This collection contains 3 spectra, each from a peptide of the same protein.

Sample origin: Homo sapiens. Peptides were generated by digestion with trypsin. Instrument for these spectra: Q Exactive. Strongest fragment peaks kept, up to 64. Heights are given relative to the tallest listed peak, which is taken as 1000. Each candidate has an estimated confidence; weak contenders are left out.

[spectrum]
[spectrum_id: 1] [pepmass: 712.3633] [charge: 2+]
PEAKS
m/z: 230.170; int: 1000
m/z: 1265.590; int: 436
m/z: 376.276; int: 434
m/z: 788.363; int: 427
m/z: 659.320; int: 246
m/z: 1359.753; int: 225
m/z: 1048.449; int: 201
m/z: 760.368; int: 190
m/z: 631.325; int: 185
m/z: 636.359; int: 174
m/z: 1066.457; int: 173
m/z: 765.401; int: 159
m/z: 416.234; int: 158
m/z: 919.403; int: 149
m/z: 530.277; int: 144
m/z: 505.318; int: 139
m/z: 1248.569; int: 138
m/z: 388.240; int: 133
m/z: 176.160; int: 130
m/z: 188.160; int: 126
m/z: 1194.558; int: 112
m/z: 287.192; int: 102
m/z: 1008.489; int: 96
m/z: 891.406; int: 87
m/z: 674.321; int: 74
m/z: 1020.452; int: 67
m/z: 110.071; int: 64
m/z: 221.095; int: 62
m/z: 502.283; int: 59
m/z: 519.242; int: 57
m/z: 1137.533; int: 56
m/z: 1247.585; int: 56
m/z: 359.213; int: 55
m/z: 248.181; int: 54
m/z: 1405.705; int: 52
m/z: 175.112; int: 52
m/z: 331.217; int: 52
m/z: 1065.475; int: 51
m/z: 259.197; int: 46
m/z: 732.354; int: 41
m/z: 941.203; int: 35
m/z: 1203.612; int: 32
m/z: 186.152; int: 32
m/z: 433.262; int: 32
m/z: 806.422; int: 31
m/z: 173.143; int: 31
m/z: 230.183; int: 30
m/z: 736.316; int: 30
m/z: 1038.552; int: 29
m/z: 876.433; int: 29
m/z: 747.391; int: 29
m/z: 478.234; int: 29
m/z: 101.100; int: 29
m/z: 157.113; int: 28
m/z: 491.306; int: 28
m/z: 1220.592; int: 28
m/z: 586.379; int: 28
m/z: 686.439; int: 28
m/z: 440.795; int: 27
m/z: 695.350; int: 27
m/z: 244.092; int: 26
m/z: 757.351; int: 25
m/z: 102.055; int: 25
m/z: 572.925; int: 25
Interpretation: [TMT6plex]-GENEEMEK[TMT6plex] - almost certain
Peaks accounted for:
102.055 E immonium
230.170 whole tag
244.092 int EN
259.197 a1
287.192 b1
376.276 y1
388.240 a2
416.234 b2
502.283 a3
505.318 y2
530.277 b3
631.325 a4
636.359 y3
659.320 b4
747.391 y4-H2O
760.368 a5
765.401 y4
788.363 b5
876.433 y5-H2O
891.406 a6
919.403 b6
1008.489 y6
1020.452 a7
1048.449 b7
1137.533 y7

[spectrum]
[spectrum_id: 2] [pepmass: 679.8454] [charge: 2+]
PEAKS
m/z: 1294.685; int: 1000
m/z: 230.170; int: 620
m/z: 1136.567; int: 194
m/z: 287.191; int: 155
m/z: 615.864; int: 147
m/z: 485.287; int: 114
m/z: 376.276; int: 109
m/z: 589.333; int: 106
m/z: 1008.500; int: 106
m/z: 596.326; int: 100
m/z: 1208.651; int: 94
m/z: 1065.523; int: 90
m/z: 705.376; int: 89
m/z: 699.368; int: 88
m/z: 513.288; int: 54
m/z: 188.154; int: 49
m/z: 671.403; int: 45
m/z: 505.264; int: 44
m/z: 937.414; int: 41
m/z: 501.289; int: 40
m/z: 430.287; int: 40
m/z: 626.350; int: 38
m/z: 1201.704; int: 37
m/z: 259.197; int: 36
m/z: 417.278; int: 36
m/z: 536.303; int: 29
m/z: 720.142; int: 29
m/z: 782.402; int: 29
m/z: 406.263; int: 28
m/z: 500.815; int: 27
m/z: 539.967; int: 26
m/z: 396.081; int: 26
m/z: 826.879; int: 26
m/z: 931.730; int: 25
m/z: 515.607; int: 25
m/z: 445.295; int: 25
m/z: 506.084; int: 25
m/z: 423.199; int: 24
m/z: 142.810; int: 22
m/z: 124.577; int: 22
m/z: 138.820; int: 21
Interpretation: [TMT6plex]-GPEM[Oxidation]YC[Carbamidomethyl]K[TMT6plex] - almost certain
Peaks accounted for:
230.170 whole tag
259.197 a1
287.191 b1
376.276 y1
485.287 a3
513.288 b3
536.303 y2
596.326 b4-CH4SO
699.368 y3
782.402 y4-CH4SO
1008.500 y6-CH4SO

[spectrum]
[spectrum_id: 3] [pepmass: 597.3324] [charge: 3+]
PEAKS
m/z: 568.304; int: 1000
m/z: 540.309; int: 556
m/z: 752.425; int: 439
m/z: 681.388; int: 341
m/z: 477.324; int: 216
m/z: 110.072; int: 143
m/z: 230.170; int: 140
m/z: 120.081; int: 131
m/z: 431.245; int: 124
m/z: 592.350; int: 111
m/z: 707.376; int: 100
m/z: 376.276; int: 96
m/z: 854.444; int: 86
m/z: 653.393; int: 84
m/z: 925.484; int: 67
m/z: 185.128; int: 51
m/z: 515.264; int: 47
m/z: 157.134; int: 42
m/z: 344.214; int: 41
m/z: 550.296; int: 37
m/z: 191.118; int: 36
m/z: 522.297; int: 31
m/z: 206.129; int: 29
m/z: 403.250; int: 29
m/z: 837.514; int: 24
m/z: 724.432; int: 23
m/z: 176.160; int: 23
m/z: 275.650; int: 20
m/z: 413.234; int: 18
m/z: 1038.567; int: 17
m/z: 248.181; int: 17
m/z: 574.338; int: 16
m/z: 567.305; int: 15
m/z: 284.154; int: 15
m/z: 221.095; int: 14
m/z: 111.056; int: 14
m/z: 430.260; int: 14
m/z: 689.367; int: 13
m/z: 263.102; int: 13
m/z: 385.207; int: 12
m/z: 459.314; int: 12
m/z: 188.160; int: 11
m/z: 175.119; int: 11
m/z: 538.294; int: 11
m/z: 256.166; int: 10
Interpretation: [TMT6plex]-NSHIAIAFDDTK[TMT6plex] - almost certain
Peaks accounted for:
110.072 H immonium
120.081 F immonium
157.134 int IA-CO
185.128 int IA
230.170 whole tag
256.166 int AIA
263.102 int FD
275.650 b3-H2O^2
344.214 b1
376.276 y1
403.250 a2
413.234 b2-H2O
431.245 b2
459.314 y2-H2O
477.324 y2
540.309 a3
550.296 b3-H2O
568.304 b3
574.338 y3-H2O
592.350 y3
653.393 a4
681.388 b4
689.367 y4-H2O
707.376 y4
724.432 a5
752.425 b5
854.444 y5
925.484 y6
1038.567 y7

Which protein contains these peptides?
Laminin subunit alpha-2 (LAMA2, P24043).